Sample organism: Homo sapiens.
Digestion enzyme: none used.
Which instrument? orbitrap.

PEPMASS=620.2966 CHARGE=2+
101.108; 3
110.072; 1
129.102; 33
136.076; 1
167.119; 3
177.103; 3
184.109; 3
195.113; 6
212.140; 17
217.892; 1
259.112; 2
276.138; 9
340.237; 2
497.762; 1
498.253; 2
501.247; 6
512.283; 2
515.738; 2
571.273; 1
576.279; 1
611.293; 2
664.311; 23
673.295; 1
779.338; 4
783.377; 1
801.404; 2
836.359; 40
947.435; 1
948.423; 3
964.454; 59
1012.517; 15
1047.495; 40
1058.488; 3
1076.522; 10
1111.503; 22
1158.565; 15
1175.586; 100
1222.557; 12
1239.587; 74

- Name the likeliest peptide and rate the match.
  KM(+15.99)KGDYYRY
Confidence: very high, 99%

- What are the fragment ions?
  501.25 is y3 | 664.31 is y4 | 779.34 is y5 | 836.36 is y6 | 964.45 is y7 | 276.14 is b2 | 576.28 is b5 | 947.44 is y7-NH3 | 1047.50 is y8-CH4SO | 212.14 is b2-CH4SO | 259.11 is b2-NH3 | 340.24 is b3-CH4SO | 512.28 is b5-CH4SO | 101.11 is a1 | 611.29 is prec-H2O++ | 1239.59 is prec | 136.08 is imm Y

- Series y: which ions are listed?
  y3, y4, y5, y6 and y7.

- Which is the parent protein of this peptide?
  14-3-3 protein eta (YWHAH, Q04917), residues 125 to 133 (not unique: other genes encoding it, 3).

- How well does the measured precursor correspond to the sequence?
  The theoretical m/z is 620.2950, which gives an error of +2.6 ppm.

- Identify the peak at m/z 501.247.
  m/z 501.247 is y3: the last 3 residues (YRY), charge 1+.